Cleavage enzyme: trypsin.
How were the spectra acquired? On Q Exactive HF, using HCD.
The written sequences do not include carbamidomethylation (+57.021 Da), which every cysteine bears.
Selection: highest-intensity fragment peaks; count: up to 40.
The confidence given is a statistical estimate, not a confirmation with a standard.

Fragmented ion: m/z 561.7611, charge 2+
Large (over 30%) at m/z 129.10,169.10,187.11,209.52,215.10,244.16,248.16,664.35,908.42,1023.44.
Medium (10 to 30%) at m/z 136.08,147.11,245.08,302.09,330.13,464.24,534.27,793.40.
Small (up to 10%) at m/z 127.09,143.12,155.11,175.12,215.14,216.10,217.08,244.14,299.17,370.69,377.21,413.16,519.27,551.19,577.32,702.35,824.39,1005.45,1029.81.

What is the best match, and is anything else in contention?
  VDDESLSETK	99%

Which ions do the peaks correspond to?
147.11  y(1)
248.16  y(2)
377.21  y(3)
464.24  y(4)
577.32  y(5)
664.35  y(6)
793.40  y(7)
908.42  y(8)
1023.44  y(9)
215.10  b(2)
330.13  b(3)
129.10  y(1)-H2O
1005.45  y(9)-H2O
187.11  a(2)
217.08  internal-ES
245.08  internal-DE

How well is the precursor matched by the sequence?
The calculated m/z equals 561.7617; accordingly, the error equals -1.0 ppm.